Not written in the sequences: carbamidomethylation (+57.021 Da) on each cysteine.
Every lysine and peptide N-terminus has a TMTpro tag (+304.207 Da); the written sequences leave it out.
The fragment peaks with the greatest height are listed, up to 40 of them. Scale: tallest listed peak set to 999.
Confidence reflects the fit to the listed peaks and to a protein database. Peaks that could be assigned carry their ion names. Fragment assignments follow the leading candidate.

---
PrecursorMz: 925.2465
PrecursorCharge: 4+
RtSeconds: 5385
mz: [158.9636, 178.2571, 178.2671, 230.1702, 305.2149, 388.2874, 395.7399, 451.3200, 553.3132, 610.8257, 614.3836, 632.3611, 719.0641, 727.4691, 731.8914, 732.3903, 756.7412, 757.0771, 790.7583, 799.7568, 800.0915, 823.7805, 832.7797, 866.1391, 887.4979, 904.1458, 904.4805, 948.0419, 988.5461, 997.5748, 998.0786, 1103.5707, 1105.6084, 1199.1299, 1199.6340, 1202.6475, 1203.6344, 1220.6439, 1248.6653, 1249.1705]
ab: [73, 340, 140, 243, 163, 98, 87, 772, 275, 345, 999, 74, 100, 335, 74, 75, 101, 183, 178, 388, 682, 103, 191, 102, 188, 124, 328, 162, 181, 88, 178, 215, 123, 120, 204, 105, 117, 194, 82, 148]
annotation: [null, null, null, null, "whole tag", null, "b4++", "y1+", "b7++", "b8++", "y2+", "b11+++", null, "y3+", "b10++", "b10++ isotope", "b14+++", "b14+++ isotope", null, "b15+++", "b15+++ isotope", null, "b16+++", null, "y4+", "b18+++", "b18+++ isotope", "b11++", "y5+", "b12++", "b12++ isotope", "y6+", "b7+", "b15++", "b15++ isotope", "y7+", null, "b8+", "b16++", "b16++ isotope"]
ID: SRLEVTDDLEKVCNEVVDTCLYK
P(correct): 0.99
Alternatives: none
Modifications: only the fixed ones | Calculated mass: 3696.9524 Da | Precursor error: +1.2 ppm | Explained intensity: 83% | Bond coverage: 15 of 22 | Measured neutral mass: 3696.957 Da

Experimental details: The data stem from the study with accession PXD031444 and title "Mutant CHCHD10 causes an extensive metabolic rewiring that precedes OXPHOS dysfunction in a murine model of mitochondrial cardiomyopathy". Taxonomy: Mus musculus. Sample conditions: material: heart. Proteins were digested with trypsin. Tandem mass spectra were obtained on Orbitrap Fusion Lumos by means of HCD fragmentation.